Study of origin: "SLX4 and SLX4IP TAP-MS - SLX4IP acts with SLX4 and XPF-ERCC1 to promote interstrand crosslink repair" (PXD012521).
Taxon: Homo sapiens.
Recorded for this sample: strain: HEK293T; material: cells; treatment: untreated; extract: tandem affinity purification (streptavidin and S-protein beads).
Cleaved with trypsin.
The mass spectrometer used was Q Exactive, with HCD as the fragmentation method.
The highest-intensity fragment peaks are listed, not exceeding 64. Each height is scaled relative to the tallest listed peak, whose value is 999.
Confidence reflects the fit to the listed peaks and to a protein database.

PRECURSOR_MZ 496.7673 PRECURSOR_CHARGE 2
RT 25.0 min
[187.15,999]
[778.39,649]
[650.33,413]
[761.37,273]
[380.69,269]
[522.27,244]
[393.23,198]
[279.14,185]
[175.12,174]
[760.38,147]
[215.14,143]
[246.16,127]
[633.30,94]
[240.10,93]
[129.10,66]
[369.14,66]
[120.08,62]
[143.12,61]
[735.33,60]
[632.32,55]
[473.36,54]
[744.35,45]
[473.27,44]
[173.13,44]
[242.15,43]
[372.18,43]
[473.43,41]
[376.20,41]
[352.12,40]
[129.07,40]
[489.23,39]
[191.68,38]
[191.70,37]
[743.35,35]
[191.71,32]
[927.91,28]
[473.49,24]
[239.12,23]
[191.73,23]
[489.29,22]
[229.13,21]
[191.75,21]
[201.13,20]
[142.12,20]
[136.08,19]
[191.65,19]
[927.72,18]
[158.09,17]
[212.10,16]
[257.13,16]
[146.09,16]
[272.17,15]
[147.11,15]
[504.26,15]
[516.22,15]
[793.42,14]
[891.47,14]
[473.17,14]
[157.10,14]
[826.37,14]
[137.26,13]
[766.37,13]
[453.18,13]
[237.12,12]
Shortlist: {"TLQQEFAR": "confident, 99%"}
Modifications: none
Molecular formula: C43H69N13O14
Mass error: +11.4 ppm
Bonds covered: 7 of 7
From protein: Structure-specific endonuclease subunit SLX4 (SLX4, Q8IY92)
Measured neutral mass: 991.520 Da
Termini: one end was not made by the enzyme
Residues whose order the peaks leave open: none
Fragment ions: 120.08: immonium F, 158.09: y1-NH3, 175.12: y1, 187.15: a2, 215.14: b2, 229.13: y2-NH3, 242.15: internal-LQ, 246.16: y2, 257.13: internal-QQ, 376.20: y3-NH3, 380.69: y6-H2O^2+, 393.23: y3, 504.26: y4-H2O, 522.27: y4, 632.32: y5-H2O, 633.30: y5-NH3, 650.33: y5, 760.38: y6-H2O, 761.37: y6-NH3, 778.39: y6, 891.47: y7